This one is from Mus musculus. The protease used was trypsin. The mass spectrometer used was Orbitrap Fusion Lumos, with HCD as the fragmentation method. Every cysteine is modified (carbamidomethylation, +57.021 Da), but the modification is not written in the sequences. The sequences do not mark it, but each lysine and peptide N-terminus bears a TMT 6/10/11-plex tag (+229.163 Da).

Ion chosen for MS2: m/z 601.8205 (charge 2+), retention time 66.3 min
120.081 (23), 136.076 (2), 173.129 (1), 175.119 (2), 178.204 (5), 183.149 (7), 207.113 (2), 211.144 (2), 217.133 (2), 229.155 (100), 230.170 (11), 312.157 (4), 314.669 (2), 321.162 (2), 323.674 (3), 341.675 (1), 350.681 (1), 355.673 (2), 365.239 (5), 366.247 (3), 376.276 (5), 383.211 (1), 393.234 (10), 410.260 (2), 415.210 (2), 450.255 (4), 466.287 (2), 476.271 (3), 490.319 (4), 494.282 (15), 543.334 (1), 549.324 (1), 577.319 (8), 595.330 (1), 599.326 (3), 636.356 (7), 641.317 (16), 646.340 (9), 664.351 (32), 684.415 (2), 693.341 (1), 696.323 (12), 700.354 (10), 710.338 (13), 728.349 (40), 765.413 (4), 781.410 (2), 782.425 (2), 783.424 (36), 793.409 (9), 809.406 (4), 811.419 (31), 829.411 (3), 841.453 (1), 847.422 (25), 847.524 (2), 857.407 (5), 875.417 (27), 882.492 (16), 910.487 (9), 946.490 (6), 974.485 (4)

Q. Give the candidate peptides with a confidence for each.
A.
* YTM[+15.9949]SFVPI: 0.99

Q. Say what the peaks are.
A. 229.155 [y2 +PI], 393.234 [b1 +Y], 494.282 [b2 +T], 641.317 [b3 +M[+15.9949]], 728.349 [b4 +S], 875.417 [b5 +F], 974.485 [b6 +V], 211.144 [y2-H2O], 476.271 [b2-H2O], 577.319 [b3-CH4SO], 664.351 [b4-CH4SO], 710.338 [b4-H2O], 811.419 [b5-CH4SO], 857.407 [b5-H2O], 910.487 [b6-CH4SO], 365.239 [a1], 466.287 [a2], 700.354 [a4], 847.422 [a5], 946.490 [a6], 120.081 [immonium F], 136.076 [immonium Y], 230.170 [intact tag]

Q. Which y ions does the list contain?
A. y2.